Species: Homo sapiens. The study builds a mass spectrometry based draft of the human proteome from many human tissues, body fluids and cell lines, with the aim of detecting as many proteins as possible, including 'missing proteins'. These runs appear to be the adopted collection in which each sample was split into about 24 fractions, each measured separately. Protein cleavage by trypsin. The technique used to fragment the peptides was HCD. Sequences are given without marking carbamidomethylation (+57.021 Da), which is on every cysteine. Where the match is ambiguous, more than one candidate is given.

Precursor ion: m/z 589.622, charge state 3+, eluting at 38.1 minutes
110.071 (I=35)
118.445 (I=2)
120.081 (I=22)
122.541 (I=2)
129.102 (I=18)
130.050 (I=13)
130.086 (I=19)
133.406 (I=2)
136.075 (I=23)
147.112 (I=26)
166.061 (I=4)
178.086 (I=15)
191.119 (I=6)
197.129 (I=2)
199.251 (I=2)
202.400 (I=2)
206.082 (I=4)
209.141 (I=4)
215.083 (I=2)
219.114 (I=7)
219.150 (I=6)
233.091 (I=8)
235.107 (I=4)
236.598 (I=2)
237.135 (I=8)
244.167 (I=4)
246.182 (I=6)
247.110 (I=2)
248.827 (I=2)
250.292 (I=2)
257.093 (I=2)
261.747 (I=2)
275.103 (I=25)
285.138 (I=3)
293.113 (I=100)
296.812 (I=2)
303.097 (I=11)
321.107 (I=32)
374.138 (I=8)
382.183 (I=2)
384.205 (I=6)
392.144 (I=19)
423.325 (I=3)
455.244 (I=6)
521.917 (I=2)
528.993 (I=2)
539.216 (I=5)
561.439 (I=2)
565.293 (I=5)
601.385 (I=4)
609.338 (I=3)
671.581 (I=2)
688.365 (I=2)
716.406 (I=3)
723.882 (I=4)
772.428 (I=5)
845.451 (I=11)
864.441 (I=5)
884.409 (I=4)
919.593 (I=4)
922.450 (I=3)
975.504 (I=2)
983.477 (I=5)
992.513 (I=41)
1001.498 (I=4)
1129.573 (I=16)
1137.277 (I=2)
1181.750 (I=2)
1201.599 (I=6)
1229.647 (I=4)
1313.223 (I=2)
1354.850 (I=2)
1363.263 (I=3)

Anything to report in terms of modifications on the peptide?
Yes, modified as follows: acetylation on the N-terminus.

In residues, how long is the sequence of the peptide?
15 residues in total.

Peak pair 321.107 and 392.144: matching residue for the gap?
Observed difference: 71.037. Matching residue: alanine (A). Residue mass: 71.037.

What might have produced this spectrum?
[+42.0106]-DYAFVHFEDRGAAVK [99%]

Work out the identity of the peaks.
m/z 147.112: y_1
m/z 246.182: y_2
m/z 601.385: y_6
m/z 716.406: y_7
m/z 845.451: y_8
m/z 992.513: y_9
m/z 1129.573: y_10
m/z 565.293: y_10++
m/z 688.365: y_12++
m/z 723.882: y_13++
m/z 321.107: b_2
m/z 392.144: b_3
m/z 539.216: b_4
m/z 129.102: y_1-H2O
m/z 130.086: y_1-NH3
m/z 975.504: y_9-NH3
m/z 303.097: b_2-H2O
m/z 374.138: b_3-H2O
m/z 130.050: a_1
m/z 293.113: a_2
m/z 191.119: internal AF-CO
m/z 209.141: internal VH-CO
m/z 219.114: internal AF
m/z 235.107: internal YA
m/z 237.135: internal VH
m/z 384.205: internal FVH
m/z 455.244: internal AFVH
m/z 110.071: imm. H
m/z 120.081: imm. F
m/z 136.075: imm. Y

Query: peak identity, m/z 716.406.
That's y_7 at m/z 716.406, in other words the last 7 residues (DRGAAVK), charge 1+.

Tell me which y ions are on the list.
y1, y2, y6, y7, y8, y9, y10, y12 and y13.

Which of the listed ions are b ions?
b2, b3 and b4.